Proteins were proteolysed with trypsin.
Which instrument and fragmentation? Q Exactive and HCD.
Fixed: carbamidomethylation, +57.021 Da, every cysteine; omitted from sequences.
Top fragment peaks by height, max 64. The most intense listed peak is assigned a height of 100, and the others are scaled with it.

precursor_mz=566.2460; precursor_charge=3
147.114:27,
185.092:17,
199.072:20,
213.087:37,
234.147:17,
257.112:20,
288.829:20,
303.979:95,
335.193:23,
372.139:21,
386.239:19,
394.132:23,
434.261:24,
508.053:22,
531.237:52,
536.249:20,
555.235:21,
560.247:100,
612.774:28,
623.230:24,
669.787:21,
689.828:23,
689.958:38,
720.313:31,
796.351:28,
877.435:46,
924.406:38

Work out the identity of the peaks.
147.114 y1 +K, 234.147 y2 +S, 335.193 y3 +T, 434.261 y4 +V, 796.351 y7 +DSC, 924.406 y8 +Q, 531.237 y9^2+ +H, 612.774 y10^2+ +Y, 669.787 y11^2+ +N, 720.313 y12^2+ +T, 623.230 b10-H2O^2+, 560.247 p-H2O^3+

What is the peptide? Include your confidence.
QETNYHQDSCVTSK [0.99]

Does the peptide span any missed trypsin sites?
No missed cleavages.

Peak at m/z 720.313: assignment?
The signal at m/z 720.313 is annotated y12^2+: the last 12 residues (TNYHQDSCVTSK), charge 2+.

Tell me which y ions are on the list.
y1, y2, y3, y4, y7, y8, y9, y10, y11 and y12.

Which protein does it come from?
Microtubule actin crosslinking factor 1 (MACF1, A0AAA9T0L5), residues 3156 to 3169.